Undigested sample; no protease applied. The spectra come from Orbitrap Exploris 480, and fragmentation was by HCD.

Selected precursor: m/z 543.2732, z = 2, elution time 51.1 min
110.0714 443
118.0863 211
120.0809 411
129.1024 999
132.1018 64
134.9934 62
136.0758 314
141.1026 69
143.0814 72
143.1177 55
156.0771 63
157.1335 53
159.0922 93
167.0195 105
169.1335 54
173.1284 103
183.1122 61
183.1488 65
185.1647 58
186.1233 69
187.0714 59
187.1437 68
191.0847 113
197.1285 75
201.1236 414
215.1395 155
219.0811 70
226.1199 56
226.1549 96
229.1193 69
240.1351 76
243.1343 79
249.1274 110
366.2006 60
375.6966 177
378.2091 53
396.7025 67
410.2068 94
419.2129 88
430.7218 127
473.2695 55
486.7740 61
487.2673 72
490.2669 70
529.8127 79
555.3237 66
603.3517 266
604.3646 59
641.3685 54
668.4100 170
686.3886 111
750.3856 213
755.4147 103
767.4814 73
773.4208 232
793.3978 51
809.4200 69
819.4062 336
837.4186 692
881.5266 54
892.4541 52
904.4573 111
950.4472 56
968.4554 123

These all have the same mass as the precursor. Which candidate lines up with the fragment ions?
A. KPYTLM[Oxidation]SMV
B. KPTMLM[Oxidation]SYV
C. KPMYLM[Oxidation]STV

Answer: A, KPYTLM[Oxidation]SMV.

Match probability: 99%
Labelled peaks: y1 = 118.0863, imm(Y) = 136.0758, b2 = 226.1549, y2 = 249.1274, b6^2+ = 375.6966, b7-H2O^2+ = 410.2068, b7^2+ = 419.2129, b4 = 490.2669, b5 = 603.3517, b6-CH4SO = 686.3886, b6 = 750.3856, b7-CH4SO = 773.4208, a7 = 809.4200, b7-H2O = 819.4062, b7 = 837.4186, b8-CH4SO = 904.4573, b8-H2O = 950.4472, b8 = 968.4554